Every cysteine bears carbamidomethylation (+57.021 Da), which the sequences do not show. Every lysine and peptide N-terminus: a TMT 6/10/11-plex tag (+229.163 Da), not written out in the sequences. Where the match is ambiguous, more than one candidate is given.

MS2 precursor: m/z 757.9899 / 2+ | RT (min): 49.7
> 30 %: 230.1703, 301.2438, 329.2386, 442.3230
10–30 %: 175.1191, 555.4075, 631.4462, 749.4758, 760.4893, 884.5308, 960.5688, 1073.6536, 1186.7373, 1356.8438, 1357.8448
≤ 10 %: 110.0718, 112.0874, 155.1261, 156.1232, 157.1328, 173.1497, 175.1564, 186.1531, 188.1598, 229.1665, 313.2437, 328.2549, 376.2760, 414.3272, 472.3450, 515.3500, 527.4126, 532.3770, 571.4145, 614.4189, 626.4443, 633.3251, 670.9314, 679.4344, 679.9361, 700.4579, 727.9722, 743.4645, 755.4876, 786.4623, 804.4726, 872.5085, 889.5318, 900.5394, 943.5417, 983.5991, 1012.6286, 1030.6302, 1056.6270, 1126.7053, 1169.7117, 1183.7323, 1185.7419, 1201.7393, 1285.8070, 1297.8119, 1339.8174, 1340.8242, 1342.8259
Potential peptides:
#1 VLIAEEVKR (prob. 0.99)
Mods: only the fixed ones
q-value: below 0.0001
Protein: Titin (Ttn, A2ASS6)
Residues: 34791-34799
Neutral mass: 1513.965 Da
Order not fixed by the main ion series: none
Labelled peaks: 175.1191 [y_1], 532.3770 [y_2], 631.4462 [y_3], 760.4893 [y_4], 889.5318 [y_5], 960.5688 [y_6], 1073.6536 [y_7], 1186.7373 [y_8], 329.2386 [b_1], 442.3230 [b_2], 555.4075 [b_3], 626.4443 [b_4], 755.4876 [b_5], 884.5308 [b_6], 983.5991 [b_7], 670.9314 [b_8(2+)], 515.3500 [y_2-NH3], 614.4189 [y_3-NH3], 743.4645 [y_4-NH3], 872.5085 [y_5-NH3], 943.5417 [y_6-NH3], 1056.6270 [y_7-NH3], 1169.7117 [y_8-NH3], 301.2438 [a_1], 414.3272 [a_2], 527.4126 [a_3], 749.4758 [prec-NH3(2+)], 112.0874 [imm. R-NH3], 230.1703 [whole tag]

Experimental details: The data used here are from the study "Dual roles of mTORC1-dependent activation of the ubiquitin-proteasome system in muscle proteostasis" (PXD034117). Organism: Mus musculus. Experimental condition: material: skeletal muscle. Protease for the digest: trypsin. Instrument used: Q Exactive HF.